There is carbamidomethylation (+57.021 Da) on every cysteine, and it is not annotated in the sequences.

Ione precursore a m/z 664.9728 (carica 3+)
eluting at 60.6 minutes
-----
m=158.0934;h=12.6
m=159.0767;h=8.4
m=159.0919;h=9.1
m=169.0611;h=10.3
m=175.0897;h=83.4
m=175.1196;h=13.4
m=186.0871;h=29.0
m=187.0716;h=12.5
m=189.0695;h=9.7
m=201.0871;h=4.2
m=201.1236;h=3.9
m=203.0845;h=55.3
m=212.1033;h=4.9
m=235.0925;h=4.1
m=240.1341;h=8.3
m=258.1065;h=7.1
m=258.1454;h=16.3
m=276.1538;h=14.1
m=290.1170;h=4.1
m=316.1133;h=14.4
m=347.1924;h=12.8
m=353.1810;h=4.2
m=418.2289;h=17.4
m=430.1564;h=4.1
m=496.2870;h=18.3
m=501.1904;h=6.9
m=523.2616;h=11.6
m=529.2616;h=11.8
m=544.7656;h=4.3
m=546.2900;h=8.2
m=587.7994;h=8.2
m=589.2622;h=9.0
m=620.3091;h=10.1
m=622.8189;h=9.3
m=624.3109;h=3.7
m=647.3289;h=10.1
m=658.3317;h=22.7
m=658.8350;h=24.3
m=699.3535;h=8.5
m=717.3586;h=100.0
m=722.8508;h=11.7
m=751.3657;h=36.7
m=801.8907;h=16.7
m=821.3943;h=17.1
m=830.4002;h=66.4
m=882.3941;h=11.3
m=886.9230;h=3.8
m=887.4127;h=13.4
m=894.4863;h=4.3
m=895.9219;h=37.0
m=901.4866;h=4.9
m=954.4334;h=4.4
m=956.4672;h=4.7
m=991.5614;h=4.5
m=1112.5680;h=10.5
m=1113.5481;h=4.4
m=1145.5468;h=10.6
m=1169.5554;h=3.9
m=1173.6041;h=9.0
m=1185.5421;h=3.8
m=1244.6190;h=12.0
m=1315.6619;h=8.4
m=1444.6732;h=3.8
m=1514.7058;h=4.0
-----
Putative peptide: AMMGTGEAAGEDRAVQAAEK
Posterior probability: 0.99
Modifications: none | Molecular formula: C79H133N25O31S2 | Calculated monoisotopic mass: 1991.9041 Da | Precursor error: -3.8 ppm | Bonds covered: 11 of 19 | From protein: Cell division protein FtsZ (ftsZ, Q5LU54) | Protein positions: 227-246 | Species: Ruegeria pomeroyi | Neutral mass: 1991.897 Da
Fragment assignments: int. GT 159.0767, int. GE-H2O 169.0611, a2 175.0897, int. GE 187.0716, int. MG 189.0695, int. EA 201.0871, b2 203.0845, int. GEA 258.1065, y2-H2O 258.1454, y2 276.1538, int. MGT 290.1170, b3-H2O 316.1133, y3 347.1924, y4 418.2289, y5-NH3 529.2616, y5 546.2900, y12++ 622.8189, y13++ 658.3317, y13++ isotope 658.8350, y14++ 722.8508, y15++ 751.3657, y16++ 801.8907, y17-H2O++ 821.3943, y17++ 830.4002, y18-H2O++ 886.9230, y18-NH3++ 887.4127, y18++ 895.9219, y12 1244.6190, y13 1315.6619

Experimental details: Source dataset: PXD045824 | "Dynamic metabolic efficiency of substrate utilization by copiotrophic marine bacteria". Species in the dataset: Alteromonas macleodii and Ruegeria pomeroyi DSS-3. Experimental condition: strain: DSS-3; material: cells; medium: acetate. The protease used was trypsin. The instrument was Orbitrap Fusion.